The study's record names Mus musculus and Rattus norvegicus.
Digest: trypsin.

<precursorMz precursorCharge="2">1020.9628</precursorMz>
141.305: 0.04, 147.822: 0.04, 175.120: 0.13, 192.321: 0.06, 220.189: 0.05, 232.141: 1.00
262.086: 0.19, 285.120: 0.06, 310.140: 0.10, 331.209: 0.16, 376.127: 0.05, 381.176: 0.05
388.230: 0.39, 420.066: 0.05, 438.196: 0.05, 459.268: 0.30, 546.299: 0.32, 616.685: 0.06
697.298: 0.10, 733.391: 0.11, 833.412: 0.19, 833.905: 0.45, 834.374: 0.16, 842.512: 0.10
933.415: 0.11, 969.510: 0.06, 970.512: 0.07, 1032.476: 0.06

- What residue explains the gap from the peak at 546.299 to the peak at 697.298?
  Spacing 150.999 -> cysteine (C) with trioxidation, residue mass 150.994.

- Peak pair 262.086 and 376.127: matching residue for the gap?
  A gap of 114.041 fits asparagine (N), residue mass 114.043.

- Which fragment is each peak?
  - 175.120: y1
- 232.141: y2
- 331.209: y3
- 388.230: y4
- 459.268: y5
- 546.299: y6
- 697.298: y7
- 933.415: y9
- 1032.476: y10
- 833.412: y17 2+
- 262.086: b2
- 376.127: b3
- 310.140: int. PPD
- 381.176: int. PPDA
- 438.196: int. PPDAG

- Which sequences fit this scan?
  1. TC[Carbamidomethyl]NPPDAGPVVVHC[Trioxidation]SAGVGR - 90%

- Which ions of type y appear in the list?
  y1, y2, y3, y4, y5, y6, y7, y9, y10 and y17.